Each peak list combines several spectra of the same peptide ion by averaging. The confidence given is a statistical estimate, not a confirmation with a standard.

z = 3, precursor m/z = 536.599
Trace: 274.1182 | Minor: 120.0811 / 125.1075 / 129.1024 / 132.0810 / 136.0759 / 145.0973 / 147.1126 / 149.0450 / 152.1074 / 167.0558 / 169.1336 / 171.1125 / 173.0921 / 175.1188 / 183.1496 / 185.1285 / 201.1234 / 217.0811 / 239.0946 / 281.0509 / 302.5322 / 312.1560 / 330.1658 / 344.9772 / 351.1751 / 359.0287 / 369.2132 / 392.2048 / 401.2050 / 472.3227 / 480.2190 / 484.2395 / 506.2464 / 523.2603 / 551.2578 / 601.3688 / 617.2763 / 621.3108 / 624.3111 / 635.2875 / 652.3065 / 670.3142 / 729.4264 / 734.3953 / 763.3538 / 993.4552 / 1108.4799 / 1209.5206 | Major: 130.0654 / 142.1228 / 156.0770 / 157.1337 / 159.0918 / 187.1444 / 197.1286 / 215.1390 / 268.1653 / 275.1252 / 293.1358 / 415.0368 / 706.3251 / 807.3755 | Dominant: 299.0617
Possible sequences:
#1 LTAITDWTAENVHH, 0.99
Mods: none
Theoretical neutral mass: 1606.7740 Da
Matched intensity: 42%
Fragment ions:
m/z 156.0770: y1
m/z 159.0918: imm(W)
m/z 187.1444: a2
m/z 197.1286: b2-H2O
m/z 215.1390: b2
m/z 268.1653: b3-H2O
m/z 275.1252: y2-H2O
m/z 293.1358: y2
m/z 312.1560: internal ITD-H2O
m/z 330.1658: internal ITD
m/z 351.1751: internal NVH
m/z 392.2048: y3
m/z 401.2050: internal AITD
m/z 480.2190: internal ENVH
m/z 506.2464: y4
m/z 617.2763: y5-H2O
m/z 635.2875: y5
m/z 706.3251: y6
m/z 807.3755: y7
m/z 993.4552: y8
m/z 1108.4799: y9
m/z 1209.5206: y10

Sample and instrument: Organism of origin: Escherichia coli. Fragmentation used: HCD.